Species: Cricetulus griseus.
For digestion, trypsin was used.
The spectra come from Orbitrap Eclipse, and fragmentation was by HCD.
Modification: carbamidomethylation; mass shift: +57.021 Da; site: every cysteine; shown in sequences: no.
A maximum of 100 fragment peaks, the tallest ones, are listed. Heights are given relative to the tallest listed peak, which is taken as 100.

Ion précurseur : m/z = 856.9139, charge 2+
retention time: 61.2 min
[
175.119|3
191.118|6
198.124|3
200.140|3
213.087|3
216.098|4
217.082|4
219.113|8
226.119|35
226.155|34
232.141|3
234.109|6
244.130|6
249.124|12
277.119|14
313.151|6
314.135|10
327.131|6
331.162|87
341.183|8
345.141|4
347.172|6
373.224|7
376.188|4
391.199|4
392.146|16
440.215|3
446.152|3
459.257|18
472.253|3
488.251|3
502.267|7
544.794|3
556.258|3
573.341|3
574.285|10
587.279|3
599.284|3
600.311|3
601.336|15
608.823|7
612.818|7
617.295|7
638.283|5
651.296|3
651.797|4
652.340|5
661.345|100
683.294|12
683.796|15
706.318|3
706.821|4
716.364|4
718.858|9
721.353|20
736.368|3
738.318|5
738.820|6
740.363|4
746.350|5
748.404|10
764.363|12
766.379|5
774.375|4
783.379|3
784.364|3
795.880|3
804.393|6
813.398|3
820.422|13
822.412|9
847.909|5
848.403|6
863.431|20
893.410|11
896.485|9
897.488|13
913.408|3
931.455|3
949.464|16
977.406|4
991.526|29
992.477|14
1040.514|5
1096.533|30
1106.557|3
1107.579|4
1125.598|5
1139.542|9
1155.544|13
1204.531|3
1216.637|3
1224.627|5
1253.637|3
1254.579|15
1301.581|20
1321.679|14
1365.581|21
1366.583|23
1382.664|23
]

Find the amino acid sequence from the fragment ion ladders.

Precursor at m/z 856.9139 and 2+, hence neutral mass 1711.813 Da.

y series, read from the C-terminus, beginning at water plus a proton (19.018):
y2 234.109: +215.091 = a gap, perhaps N + T, or Q + S
y3 331.162: +97.053 = P
y4 459.257: +128.095 = K
y5 574.285: +115.028 = D
y6 721.353: +147.068 = F
y7 820.422: +99.069 = V
y8 949.464: +129.042 = E
y9 1096.533: +147.069 = F
y10 1224.627: +128.094 = K
y11 1321.679: +97.052 = P
From: last y ion; to: whole peptide (MH+); difference: 391.14 = an unread stretch

b ladder, read from the N-terminal end, beginning with a proton (1.007):
b2 277.119: +276.112 = a gap, perhaps E + F
b3 392.146: +115.027 = D
b5 617.295: +225.149 = a gap, perhaps K + P
b6 764.363: +147.068 = F
b7 893.410: +129.047 = E
b8 992.477: +99.067 = V
b9 1139.542: +147.065 = F
b10 1254.579: +115.037 = D
b11 1382.664: +128.085 = K
Whole peptide (MH+, less water) minus the last b ion: 312.15 = an unread stretch

Sequence with mass gaps: [276.112 Da]DPKFEVFDKP[215.091 Da].

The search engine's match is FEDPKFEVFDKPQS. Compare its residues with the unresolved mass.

The gap of 276.112 is FE, calculated 276.111.
The gap of 215.091 is QS, calculated 215.091.
Total: 1711.809 Da calculated, 1711.813 Da from the precursor.

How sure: 0.99
Peaks accounted for: 198.124: PQ-CO internal, 213.087: DP internal, 216.098: y2-H2O, 217.082: y2-NH3, 226.119: PQ internal, 226.155: PK internal, 234.109: y2, 244.130: DK internal, 249.124: a2, 277.119: b2, 313.151: y3-H2O, 314.135: y3-NH3, 331.162: y3, 341.183: DPK internal, 373.224: PKF internal, 376.188: FEV internal, 391.199: FDK internal, 392.146: b3, 459.257: y4, 488.251: DPKF internal, 502.267: PKFE internal, 574.285: y5, 599.284: b5-H2O, 601.336: PKFEV internal, 612.818: y10^2, 617.295: b5, 652.340: y11-H2O^2, 661.345: y11^2, 718.858: y12^2, 721.353: y6, 736.368: a6, 740.363: b12^2, 746.350: b6-H2O, 748.404: PKFEVF internal, 764.363: b6, 774.375: y13-H2O^2, 783.379: y13^2, 795.880: b13-NH3^2, 804.393: b13^2, 820.422: y7, 847.909: precursor-H2O^2, 848.403: precursor-NH3^2, 893.410: b7, 931.455: y8-H2O, 949.464: y8, 992.477: b8, 1096.533: y9, 1139.542: b9, 1224.627: y10, 1254.579: b10, 1321.679: y11, 1382.664: b11